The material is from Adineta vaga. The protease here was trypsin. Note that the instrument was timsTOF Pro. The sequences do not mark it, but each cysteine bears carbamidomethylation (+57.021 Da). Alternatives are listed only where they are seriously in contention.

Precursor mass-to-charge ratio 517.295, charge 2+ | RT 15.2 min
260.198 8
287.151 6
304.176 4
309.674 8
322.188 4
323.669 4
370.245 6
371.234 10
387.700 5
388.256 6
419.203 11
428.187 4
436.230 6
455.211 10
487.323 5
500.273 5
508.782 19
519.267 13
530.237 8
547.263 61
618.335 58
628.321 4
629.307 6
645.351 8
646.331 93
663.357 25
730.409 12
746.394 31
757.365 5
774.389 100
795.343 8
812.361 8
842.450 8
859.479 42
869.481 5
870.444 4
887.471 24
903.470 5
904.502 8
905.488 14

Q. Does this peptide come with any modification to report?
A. None to report.

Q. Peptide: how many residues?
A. Its length is 8 residues.

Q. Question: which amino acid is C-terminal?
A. Lysine, i.e. K.

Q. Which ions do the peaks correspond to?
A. {"260.198": "y2 +LK", "388.256": "y3 +Q", "487.323": "y4 +V", "730.409": "y6 +DQ", "304.176": "b2 +FR", "419.203": "b3 +D", "547.263": "b4 +Q", "646.331": "b5 +V", "323.669": "b5(2+)", "774.389": "b6 +Q", "387.700": "b6(2+)", "887.471": "b7 +L", "370.245": "y3-H2O", "869.481": "y7-NH3", "287.151": "b2-NH3", "530.237": "b4-NH3", "628.321": "b5-H2O", "629.307": "b5-NH3", "757.365": "b6-NH3", "870.444": "b7-NH3", "519.267": "a4", "618.335": "a5", "746.394": "a6", "859.479": "a7", "508.782": "parent-NH3(2+)"}

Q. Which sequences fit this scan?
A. FRDQVQLK
How sure: 99%

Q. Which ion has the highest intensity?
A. m/z 774.389 is assigned as b6, that is, the first 6 residues (FRDQVQ), charge 1+.

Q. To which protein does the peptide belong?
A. Troponin I (EDS130_LOCUS27884, A0A816ES91, Adineta ricciae), residues 194 to 201 (other genes whose proteins hold it: 4).

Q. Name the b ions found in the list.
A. b2, b3, b4, b5, b6 and b7.